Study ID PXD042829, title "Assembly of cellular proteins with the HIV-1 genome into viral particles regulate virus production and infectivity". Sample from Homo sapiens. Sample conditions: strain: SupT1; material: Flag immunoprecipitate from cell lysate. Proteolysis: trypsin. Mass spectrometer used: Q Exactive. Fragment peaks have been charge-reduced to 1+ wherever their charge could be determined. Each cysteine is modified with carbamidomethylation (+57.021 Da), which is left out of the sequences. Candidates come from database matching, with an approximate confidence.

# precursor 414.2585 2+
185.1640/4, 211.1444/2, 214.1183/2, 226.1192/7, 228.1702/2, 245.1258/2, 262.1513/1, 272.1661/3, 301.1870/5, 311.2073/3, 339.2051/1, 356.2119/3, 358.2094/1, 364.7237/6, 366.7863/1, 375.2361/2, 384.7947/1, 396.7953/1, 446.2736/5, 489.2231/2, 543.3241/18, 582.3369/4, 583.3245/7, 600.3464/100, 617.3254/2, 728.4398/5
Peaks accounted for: y6 600.35 | y5 543.32 | y6-NH3 583.32 | int GPA 226.12 | y7++ 364.72 | y4 446.27 | y7 728.44 | y6-H2O 582.34 | y5++ 272.17 | y7-NH3++ 356.21 | y2-NH3 245.13 | b2 228.17 | y3 375.24 | b2-NH3 211.14 | y2 262.15 | y3-NH3 358.21 | int GPAL 339.21
Peptide call: VKGPALSR, probability 0.99
Mass error: -0.0 ppm; Bonds covered: 6 of 7; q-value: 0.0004; Taxon: Homo sapiens